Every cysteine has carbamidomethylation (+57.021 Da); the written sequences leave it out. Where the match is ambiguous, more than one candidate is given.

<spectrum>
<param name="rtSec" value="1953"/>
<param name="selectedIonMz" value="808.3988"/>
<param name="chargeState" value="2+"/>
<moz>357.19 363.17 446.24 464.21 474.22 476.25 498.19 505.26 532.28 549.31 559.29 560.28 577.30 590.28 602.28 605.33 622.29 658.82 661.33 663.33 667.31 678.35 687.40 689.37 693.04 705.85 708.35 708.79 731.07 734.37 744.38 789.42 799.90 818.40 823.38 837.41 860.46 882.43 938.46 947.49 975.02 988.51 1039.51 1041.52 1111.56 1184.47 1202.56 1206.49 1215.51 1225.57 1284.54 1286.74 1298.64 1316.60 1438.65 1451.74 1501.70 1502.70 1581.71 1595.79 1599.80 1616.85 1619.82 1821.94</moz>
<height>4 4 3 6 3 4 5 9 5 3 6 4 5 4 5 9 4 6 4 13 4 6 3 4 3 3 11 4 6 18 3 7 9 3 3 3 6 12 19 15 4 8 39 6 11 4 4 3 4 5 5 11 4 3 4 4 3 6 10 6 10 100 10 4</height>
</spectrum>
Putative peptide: ISVNYTGFAGTSQ[Deamidated]AAK [90%]
Elemental formula: C71H110N18O25
Monoisotopic mass: 1614.7890 Da
Precursor error: -3.7 ppm
Organism: Flavobacterium johnsoniae
Order taken from the database: G7-F8, G10-T11, S12-K16
Identified fragments: 505.26 [y5] | 559.29 [b5-18] | 560.28 [b5-17] | 577.30 [b5] | 658.82 [y13^2+] | 661.33 [b6-17] | 663.33 [y7] | 678.35 [b6] | 708.35 [y14^2+] | 734.37 [y8] | 799.90 [precursor-17^2+] | 882.43 [b8] | 938.46 [y10] | 1039.51 [y11] | 1111.56 [b11] | 1202.56 [y12] | 1316.60 [y13] | 1502.70 [y15]

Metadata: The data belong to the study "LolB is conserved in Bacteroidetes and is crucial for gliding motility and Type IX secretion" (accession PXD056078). Sample source (organism): Flavobacterium johnsoniae. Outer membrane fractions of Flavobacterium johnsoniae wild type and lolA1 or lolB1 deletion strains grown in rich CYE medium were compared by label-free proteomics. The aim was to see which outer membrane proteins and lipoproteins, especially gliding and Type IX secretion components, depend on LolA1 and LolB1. Protease for the digest: trypsin. The mass spectrometer used for acquisition was timsTOF Pro.